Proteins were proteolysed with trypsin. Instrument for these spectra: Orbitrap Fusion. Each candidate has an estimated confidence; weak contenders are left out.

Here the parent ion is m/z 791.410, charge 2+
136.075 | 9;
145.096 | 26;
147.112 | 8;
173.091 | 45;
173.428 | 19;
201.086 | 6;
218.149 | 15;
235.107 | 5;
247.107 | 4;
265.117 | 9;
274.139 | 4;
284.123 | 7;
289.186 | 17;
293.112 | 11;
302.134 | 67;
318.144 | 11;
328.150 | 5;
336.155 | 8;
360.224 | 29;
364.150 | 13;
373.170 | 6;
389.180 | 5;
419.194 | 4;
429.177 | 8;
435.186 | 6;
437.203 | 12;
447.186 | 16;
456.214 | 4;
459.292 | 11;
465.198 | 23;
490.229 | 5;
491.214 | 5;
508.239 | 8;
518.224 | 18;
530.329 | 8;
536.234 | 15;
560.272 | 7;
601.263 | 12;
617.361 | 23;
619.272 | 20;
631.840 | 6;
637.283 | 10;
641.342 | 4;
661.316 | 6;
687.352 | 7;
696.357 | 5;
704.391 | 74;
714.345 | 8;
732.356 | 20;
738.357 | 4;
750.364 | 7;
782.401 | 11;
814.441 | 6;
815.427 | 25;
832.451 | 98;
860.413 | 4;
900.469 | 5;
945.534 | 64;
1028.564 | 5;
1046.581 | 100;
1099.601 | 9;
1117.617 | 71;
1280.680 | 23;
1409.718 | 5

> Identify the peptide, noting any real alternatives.
1. TAEYATLQSSAVAAAK, 0.99

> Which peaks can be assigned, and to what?
136.075 → Imm-Y
145.096 → a2
147.112 → y1
173.091 → b2
201.086 → internal AE
218.149 → y2
235.107 → internal YA
265.117 → internal EY-CO
274.139 → a3
284.123 → b3-H2O
289.186 → y3
293.112 → internal EY
302.134 → b3
318.144 → internal YAT-H2O
336.155 → internal YAT
360.224 → y4
364.150 → internal AEY
435.186 → internal AEYA
437.203 → a4
447.186 → b4-H2O
459.292 → y5
465.198 → b4
508.239 → a5
518.224 → b5-H2O
530.329 → y6
536.234 → b5
617.361 → y7
619.272 → b6-H2O
631.840 → y13-H2O++
637.283 → b6
696.357 → y14-H2O++
704.391 → y8
732.356 → b7-H2O
750.364 → b7
782.401 → parent-H2O++
814.441 → y9-H2O
815.427 → y9-NH3
832.451 → y9
860.413 → b8-H2O
945.534 → y10
1028.564 → y11-H2O
1046.581 → y11
1099.601 → y12-H2O
1117.617 → y12
1280.680 → y13
1409.718 → y14

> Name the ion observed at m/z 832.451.
What appears at m/z 832.451 is y9, namely the last 9 residues (QSSAVAAAK), charge 1+.